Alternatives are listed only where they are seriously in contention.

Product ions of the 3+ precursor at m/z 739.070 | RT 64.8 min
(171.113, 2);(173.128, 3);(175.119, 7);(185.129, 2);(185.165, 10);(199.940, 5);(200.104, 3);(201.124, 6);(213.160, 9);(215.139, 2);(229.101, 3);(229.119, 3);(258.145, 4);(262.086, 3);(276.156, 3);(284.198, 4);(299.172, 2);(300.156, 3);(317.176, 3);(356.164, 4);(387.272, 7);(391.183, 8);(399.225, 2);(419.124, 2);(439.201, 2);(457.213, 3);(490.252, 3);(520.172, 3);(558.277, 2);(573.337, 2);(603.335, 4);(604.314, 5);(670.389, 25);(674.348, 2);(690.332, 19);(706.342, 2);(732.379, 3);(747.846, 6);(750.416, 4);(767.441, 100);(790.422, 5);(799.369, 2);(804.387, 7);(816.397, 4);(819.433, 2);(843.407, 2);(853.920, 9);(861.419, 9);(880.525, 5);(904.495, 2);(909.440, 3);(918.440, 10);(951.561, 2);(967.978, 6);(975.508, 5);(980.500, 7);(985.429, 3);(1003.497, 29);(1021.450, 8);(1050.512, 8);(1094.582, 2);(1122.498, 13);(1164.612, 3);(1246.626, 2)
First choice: SGSISFLDKDITALPPADIVR
Confidence in the match: highly likely, 90%
Modifications: none
Elemental formula: C99H163N25O32
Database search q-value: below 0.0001
Observed mass: 2214.188 Da
Matched peaks:
  173.128 internal-SI-28
  175.119 y1
  185.129 internal-AL
  185.165 internal-IV-28
  201.124 internal-SI
  213.160 internal-IV
  215.139 internal-IT
  229.119 internal-LD
  258.145 internal-GSI
  300.156 internal-ADI
  387.272 y3
  399.225 internal-ADIV
  573.337 y5
  670.389 y6
  674.348 b7-18
  750.416 y7-17
  767.441 y7
  880.525 y8
  951.561 y9
  1050.512 b10
  1246.626 b12-18

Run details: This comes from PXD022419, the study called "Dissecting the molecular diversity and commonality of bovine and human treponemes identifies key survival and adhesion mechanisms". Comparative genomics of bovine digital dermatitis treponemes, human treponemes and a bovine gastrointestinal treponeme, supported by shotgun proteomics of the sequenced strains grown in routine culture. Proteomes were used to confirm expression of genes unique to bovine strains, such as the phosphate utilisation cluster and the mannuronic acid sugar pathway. Conditions of this sample: organism: Treponema phagedenis; material: cell pellet. Digestion was done with trypsin. Spectrometer: Q Exactive.